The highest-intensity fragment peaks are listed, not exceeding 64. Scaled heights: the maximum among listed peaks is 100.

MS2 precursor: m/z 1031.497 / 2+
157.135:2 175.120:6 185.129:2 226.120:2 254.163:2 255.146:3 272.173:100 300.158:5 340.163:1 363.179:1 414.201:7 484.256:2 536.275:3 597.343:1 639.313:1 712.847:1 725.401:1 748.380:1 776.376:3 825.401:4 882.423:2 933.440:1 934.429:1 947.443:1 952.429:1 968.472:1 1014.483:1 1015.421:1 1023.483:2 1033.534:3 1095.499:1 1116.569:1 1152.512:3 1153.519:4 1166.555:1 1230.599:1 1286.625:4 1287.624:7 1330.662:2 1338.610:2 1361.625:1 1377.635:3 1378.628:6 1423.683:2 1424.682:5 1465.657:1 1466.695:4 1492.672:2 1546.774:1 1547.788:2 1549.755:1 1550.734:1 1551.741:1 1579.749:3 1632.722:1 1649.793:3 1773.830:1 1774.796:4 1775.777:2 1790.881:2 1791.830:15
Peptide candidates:
1. [Carbamidomethyl]-LENPQHGNFNEQLPDPR 70%
2. something unlisted 30%
Observed mass: 2060.979 Da
Fragment assignments: 175.120 is y1, 226.120 is int PQ, 254.163 is y2-18, 255.146 is y2-17, 272.173 is y2, 300.158 is b2, 340.163 is int NPQ, 363.179 is int PQH, 414.201 is b3, 484.256 is y4, 597.343 is y5, 639.313 is b5, 725.401 is y6, 748.380 is a6, 776.376 is b6, 947.443 is b8, 1286.625 is y11, 1423.683 is y12, 1465.657 is b12, 1551.741 is y13

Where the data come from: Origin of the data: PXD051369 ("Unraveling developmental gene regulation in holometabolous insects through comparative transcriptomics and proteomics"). The sample material stems from Bombyx mori. Recorded for this sample: material: whole animal; time: egg, freshly laid (white); stage: egg. Peptides were produced with trypsin as the protease. Peptides were fragmented with HCD and the spectra were recorded on Orbitrap Exploris 480.